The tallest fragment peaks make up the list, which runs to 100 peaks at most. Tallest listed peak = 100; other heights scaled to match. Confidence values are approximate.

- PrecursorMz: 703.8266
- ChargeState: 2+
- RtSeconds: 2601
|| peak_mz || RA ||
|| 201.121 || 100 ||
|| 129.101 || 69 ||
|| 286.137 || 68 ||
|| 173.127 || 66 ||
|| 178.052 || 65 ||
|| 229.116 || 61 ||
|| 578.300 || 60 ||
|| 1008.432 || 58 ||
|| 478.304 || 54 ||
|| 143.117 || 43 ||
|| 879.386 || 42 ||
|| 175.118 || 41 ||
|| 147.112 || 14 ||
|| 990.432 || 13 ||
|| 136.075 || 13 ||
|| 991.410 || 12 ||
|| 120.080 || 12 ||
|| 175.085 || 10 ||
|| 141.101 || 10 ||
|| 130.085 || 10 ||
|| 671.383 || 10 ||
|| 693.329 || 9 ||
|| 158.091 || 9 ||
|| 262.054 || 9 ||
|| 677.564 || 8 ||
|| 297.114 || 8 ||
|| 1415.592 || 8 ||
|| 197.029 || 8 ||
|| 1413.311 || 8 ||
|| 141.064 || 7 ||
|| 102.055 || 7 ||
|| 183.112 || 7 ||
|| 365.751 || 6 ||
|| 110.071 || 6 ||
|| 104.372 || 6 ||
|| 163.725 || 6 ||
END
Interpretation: DLGIEGEDGFAQR
Chance of being right: 0.99
PTMs: none
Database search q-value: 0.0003
Protein match: Alkyl hydroperoxide reductase C (ahpC, Q9FBP5)
Organism: Streptomyces coelicolor
Measured neutral mass: 1405.639 Da
Interpreted peaks: 102.055 -> E immonium, 120.080 -> F immonium, 158.091 -> y1-NH3, 175.118 -> y1, 201.121 -> a2, 229.116 -> b2, 286.137 -> b3, 578.300 -> y5, 693.329 -> y6, 879.386 -> y8, 991.410 -> y9-NH3, 1008.432 -> y9

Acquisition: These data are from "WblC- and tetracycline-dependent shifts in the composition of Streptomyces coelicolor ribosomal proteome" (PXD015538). Organism: Streptomyces coelicolor A3(2). The proteins had been digested by trypsin. Fragmentation was carried out by HCD, with Q Exactive as the instrument.